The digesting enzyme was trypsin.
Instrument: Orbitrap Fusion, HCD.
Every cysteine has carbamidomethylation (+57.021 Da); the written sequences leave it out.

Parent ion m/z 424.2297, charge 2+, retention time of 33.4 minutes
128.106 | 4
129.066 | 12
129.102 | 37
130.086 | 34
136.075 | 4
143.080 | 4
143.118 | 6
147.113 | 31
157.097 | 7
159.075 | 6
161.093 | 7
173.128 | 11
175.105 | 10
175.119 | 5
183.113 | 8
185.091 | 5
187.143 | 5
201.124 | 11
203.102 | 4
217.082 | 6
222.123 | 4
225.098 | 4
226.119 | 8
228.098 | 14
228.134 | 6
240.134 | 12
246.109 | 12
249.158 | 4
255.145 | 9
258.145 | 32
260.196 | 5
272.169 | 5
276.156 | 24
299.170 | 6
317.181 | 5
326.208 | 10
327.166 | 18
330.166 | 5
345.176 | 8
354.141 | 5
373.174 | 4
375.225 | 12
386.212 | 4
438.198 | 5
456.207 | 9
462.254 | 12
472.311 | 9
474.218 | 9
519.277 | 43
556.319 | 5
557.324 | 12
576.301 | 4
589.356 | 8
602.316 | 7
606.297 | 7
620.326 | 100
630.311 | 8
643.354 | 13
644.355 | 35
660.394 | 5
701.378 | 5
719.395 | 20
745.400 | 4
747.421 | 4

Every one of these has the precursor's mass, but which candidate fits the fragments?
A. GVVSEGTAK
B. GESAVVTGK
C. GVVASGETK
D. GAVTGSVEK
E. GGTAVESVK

Answer: D (GAVTGSVEK). b and y ions that find a matching peak: 3 for A, 1 for B, 2 for C, 9 for D and 2 for E.

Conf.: 99%
Assigned peaks: 129.066 b2+ | 129.102 y1-H2O+ | 130.086 y1-NH3+ | 147.113 y1+ | 159.075 internal-TG | 173.128 internal-VT-CO | 183.113 internal-VT-H2O | 201.124 internal-VT | 228.098 internal-TGS-H2O | 228.134 b3+ | 246.109 internal-TGS | 258.145 y2-H2O+ | 276.156 y2+ | 345.176 internal-VTGS | 373.174 internal-GSVE | 375.225 y3+ | 462.254 y4+ | 519.277 y5+ | 602.316 y6-H2O+ | 620.326 y6+ | 701.378 y7-H2O+ | 719.395 y7+